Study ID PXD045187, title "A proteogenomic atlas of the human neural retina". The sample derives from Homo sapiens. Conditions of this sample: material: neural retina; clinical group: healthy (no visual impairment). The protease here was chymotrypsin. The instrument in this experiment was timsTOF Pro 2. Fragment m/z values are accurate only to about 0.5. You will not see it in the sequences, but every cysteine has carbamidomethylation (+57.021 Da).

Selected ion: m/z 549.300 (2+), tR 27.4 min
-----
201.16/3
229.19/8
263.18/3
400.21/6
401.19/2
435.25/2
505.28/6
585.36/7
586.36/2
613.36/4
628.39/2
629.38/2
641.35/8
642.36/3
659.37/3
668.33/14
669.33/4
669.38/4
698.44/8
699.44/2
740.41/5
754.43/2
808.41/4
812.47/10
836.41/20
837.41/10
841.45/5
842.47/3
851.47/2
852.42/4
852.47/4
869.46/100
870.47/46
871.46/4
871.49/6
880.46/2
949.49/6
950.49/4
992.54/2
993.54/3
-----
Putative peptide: DLGNIRAEPL [very strong, 99%]
Modified residues: none
Chemical formula: C47H80N14O16
Bonds covered: 6 of 9
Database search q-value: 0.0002
From protein: U6 snRNA-associated Sm-like protein LSm8 (LSM8, O95777)
Species: Homo sapiens
Order not fixed by the main ion series: D1-L2, E8-L10
Explained peaks: 201.16: a2, 400.21: b4, 585.36: y5, 586.36: y5 isotope, 641.35: a6, 669.33: b6, 698.44: y6, 699.44: y6 isotope, 740.41: b7, 812.47: y7, 841.45: a8, 869.46: y8, 870.47: y8 isotope, 949.49: b9-NH3, 950.49: b9-NH3 isotope